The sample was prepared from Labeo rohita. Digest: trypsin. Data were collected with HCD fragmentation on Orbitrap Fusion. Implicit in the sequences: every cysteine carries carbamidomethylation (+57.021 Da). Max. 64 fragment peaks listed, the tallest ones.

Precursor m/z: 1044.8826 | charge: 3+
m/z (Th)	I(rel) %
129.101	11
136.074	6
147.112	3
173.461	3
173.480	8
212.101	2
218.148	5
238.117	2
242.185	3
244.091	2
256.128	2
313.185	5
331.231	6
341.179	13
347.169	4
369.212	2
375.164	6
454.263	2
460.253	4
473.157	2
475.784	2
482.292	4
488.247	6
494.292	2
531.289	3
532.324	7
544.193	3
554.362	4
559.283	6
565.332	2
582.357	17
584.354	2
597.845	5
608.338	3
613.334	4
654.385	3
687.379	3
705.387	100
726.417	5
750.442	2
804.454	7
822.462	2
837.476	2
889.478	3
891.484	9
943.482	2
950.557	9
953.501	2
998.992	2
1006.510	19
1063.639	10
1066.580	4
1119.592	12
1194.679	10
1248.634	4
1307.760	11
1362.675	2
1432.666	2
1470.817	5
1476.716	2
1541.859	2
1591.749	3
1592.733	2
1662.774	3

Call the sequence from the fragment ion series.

Precursor (3+) at m/z 1044.8826: neutral mass 3131.626 Da.

Reading the y ions from the C-terminus, with water plus a proton (19.018) as the start:
y1 147.112: +128.094 = K
y2 218.148: +71.036 = A
y3 331.231: +113.083 = L/I
y4 494.292: +163.061 = Y
y 608.338: +114.046 = possibly N, or G + G
y 705.387: +97.049 = P
y 804.454: +99.067 = V
y 891.484: +87.030 = S
y 1006.510: +115.026 = D
y 1119.592: +113.082 = L/I
y 1248.634: +129.042 = E
y 1362.675: +114.041 = N
y 1476.716: +114.041 = N
y 1591.749: +115.033 = D
y 1662.774: +71.025 = A
Mass difference, last y ion to MH+: 1469.86 = a stretch that the mass alone does not identify

b ions, from the N-terminus, starting at a proton (1.007):
b2 242.185: +241.178 = a mass that would fit K + L/I
b 582.357: +340.172 = a stretch that the mass alone does not identify
b 750.442: +168.085 = a mass that would fit A + P
b 837.476: +87.034 = S
b 950.557: +113.081 = L/I
b 1063.639: +113.082 = L/I
b 1194.679: +131.040 = M
b 1307.760: +113.081 = L/I
b 1470.817: +163.057 = Y
b 1541.859: +71.042 = A

That gives {241.178}{340.172}{168.085}SLLMLYADNNELDSVP{114.046}YLAK; these steps do not settle the rest. L stands for leucine or isoleucine, which have the same mass.

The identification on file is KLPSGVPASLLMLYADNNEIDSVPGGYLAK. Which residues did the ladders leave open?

KL weighs 241.179, for the gap of 241.178.
PSGV weighs 340.175, for the gap of 340.172.
PA weighs 168.090, for the gap of 168.085.
GG weighs 114.043, for the gap of 114.046.
The peptide's calculated mass is 3131.621 Da.

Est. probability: 0.99
Fragment annotation: y1-H2O (129.101); imm. Y (136.074); y1 (147.112); internal PGG (212.101); y2 (218.148); internal PAS-H2O (238.117); b2 (242.185); internal NE (244.091); internal PAS (256.128); y3 (331.231); internal PSGV (341.179); internal PASL (369.212); internal PGGY (375.164); internal DNNE (473.157); b10 2+ (475.784); internal PASLL (482.292); internal PGGYL (488.247); y4 (494.292); b11 2+ (532.324); a6 (554.362); internal PGGYLA (559.283); b6-NH3 (565.332); b6 (582.357); b12 2+ (597.845); y6 (608.338); internal PASLLM (613.334); b13 2+ (654.385); y7 (705.387); b8 (750.442); y8 (804.454); b9 (837.476); y9 (891.484); b10 (950.557); b19-NH3 2+ (998.992); y10 (1006.510); b11 (1063.639); y11 (1119.592); b12 (1194.679); y12 (1248.634); b13 (1307.760); y13 (1362.675); b14 (1470.817); y14 (1476.716); b15 (1541.859); y15 (1591.749); y16 (1662.774)